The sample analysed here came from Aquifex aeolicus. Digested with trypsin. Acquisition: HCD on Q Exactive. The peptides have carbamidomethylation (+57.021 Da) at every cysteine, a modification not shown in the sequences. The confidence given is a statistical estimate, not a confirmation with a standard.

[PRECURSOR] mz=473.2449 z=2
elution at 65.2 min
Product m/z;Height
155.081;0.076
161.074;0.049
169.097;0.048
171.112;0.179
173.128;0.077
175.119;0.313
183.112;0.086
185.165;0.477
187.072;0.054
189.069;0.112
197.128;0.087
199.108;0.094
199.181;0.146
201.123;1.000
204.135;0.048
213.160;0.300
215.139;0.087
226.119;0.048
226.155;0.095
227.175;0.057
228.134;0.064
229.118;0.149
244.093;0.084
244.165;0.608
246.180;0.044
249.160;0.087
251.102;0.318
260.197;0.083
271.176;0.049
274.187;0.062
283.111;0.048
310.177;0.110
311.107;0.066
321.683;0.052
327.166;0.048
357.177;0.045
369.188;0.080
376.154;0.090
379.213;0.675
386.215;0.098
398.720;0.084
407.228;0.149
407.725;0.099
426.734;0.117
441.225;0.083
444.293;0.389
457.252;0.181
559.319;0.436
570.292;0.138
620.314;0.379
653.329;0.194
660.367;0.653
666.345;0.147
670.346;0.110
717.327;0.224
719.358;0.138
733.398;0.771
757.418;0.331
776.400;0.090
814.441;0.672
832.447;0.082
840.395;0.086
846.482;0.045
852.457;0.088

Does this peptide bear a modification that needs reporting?
The answer is no.

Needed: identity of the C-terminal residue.
Arginine [R].

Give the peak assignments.
a2 161.074; y1 175.119; b2 189.069; y2 274.187; y6-H2O^2 321.683; y7^2 379.213; y8-H2O^2 398.720; y8^2 407.725; y4 444.293; y5 559.319; y6 660.367; y7 757.418; y8 814.441

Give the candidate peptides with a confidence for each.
{"MGPTDGLVR": "confident, 99%"}

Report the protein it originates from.
ATP synthase subunit beta (atpD, O67828), residues 70 to 78.

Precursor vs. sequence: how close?
The m/z should be 473.2448 in theory, so the error is +0.3 ppm.

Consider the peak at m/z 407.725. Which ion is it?
Identity of m/z 407.725: y8^2 - the last 8 residues (GPTDGLVR), charge 2+.

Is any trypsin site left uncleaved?
No missed cleavages.